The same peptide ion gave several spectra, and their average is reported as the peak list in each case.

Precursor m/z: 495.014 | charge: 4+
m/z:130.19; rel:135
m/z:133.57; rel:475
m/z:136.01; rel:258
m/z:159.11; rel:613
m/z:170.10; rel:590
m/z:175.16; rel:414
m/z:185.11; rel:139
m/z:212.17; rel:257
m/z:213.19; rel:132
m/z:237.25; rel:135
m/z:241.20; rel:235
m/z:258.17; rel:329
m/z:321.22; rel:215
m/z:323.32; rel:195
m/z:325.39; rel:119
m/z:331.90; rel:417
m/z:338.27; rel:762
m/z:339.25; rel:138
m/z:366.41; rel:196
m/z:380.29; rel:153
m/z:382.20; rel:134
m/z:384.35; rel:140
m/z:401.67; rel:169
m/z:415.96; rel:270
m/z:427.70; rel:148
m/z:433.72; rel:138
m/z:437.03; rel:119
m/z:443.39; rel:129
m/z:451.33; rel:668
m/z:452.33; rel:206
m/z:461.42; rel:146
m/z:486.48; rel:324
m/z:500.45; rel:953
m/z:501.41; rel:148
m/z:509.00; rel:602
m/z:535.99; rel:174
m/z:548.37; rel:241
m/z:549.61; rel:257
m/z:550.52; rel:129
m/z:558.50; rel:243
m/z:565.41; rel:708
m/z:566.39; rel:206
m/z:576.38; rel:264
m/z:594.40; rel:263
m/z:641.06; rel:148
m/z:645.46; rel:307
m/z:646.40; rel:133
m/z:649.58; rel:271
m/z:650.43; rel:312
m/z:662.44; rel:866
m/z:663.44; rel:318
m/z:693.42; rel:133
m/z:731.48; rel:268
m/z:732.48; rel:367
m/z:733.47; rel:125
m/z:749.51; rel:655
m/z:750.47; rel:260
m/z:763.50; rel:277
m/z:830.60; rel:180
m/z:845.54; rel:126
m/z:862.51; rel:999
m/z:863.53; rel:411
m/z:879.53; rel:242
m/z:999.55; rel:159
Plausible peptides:
- WVDEHLVHVLSPNIYR | high
Modifications: none
Chemical formula: C92H137N25O24
Explained intensity: 56%
Bonds covered: 9 of 15
Order taken from the database: W1-V7
Annotated peaks: 862.51 y7; 662.44 y5; 338.27 y2; 565.41 y4; 451.33 y3; 749.51 y6; 159.11 W immonium; 509.00 b8^2; 331.90 y5^2; 175.16 y1; 863.53 y7 isotope; 732.48 y6-17; 258.17 a2; 663.44 y5 isotope; 649.58 b11-18^2; 731.48 y6-18; 750.47 y6 isotope; 136.01 Y immonium; 558.50 b9^2; 879.53 b7; 548.37 y4-17; 321.22 y2-17; 452.33 y3 isotope; 566.39 y4 isotope; 845.54 y7-17; 733.47 y6-17 isotope

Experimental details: The material is from Zea mays. Fragmentation: HCD. Fragments were measured at unit resolution, so match them within 0.5 m/z.